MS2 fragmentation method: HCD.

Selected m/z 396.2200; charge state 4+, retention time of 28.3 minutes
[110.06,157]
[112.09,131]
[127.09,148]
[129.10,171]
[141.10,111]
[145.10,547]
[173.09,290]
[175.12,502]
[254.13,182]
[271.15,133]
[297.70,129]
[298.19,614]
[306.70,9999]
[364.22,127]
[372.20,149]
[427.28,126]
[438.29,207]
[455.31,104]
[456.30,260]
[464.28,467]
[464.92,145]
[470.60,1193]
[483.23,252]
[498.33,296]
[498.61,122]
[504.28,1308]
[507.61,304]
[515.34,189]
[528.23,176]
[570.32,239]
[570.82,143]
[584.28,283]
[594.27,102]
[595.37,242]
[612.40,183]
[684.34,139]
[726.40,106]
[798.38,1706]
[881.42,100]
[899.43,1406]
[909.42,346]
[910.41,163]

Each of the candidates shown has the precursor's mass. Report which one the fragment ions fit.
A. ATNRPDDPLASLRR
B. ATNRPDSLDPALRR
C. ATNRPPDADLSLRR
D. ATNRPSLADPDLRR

The answer is B, ATNRPDSLDPALRR.

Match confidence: very strong, 99%
Peak labels: 112.09 immonium R-NH3, 145.10 a2, 173.09 b2, 175.12 y1, 271.15 internal NR, 298.19 y5-NH3^2, 306.70 y5^2, 364.22 y6^2, 372.20 internal TNR, 427.28 y3-NH3, 438.29 internal PALR, 464.28 y8^2, 470.60 y12^3, 483.23 internal NRPD, 504.28 y13^3, 515.34 y4, 528.23 internal PDSLD, 595.37 y5-NH3, 612.40 y5